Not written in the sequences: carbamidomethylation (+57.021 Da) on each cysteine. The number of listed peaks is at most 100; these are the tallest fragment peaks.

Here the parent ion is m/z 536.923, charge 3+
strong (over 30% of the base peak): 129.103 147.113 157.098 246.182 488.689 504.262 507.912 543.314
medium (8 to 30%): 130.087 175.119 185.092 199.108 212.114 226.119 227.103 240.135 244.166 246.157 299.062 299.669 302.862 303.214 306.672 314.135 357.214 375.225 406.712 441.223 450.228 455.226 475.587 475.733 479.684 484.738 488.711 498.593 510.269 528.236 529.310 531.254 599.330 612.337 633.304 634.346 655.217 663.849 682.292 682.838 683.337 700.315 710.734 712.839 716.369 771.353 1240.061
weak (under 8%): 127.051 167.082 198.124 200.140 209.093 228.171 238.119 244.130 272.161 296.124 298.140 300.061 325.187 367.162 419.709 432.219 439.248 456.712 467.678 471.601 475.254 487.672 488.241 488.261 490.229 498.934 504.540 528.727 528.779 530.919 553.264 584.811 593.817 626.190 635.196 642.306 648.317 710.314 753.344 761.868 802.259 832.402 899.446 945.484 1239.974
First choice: SPEKEEAKS[Phospho]PAEVK
Estimated confidence: 99%
Mods: phosphorylation on S9
Theoretical neutral mass: 1607.7444 Da
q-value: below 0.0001
Species: Homo sapiens
Observed mass: 1607.747 Da
Stretches of unproven order: K4-E6, P10-A11
Interpreted peaks: {"y1-H2O": 129.10, "y1-NH3": 130.09, "y1": 147.11, "a2": 157.10, "b2-H2O": 167.08, "b2": 185.09, "int. PE-CO": 199.11, "int. AK": 200.14, "int. PE-H2O": 209.09, "int. PE": 227.10, "y2-H2O": 228.17, "y2": 246.18, "y5++": 272.16, "b3-H2O": 296.12, "int. PAE": 298.14, "y6-H3PO4++": 306.67, "b3": 314.14, "y3-H2O": 357.21, "y3": 375.23, "y7++": 419.71, "b8-H2O++": 441.22, "b8++": 450.23, "y8++": 455.23, "b9-H3PO4++": 484.74, "parent-H3PO4+++": 504.26, "y13+++": 507.91, "parent-H2O+++": 530.92, "parent-H2O+++ isotope": 531.25, "y5": 543.31, "b5-H2O": 553.26, "y11-H3PO4++": 599.33, "y6-H3PO4": 612.34, "b12-H3PO4++": 633.30, "y11++": 648.32, "y12-H3PO4++": 663.85, "b12++": 682.29, "b13-H3PO4++": 682.84, "b6": 700.32, "y6": 710.31, "y12++": 712.84, "b7-H2O": 753.34, "b7": 771.35, "b8": 899.45}

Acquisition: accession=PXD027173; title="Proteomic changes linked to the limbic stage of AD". Material from Homo sapiens was analysed. Enzyme: trypsin. How were the spectra acquired? On Q Exactive HF, using HCD.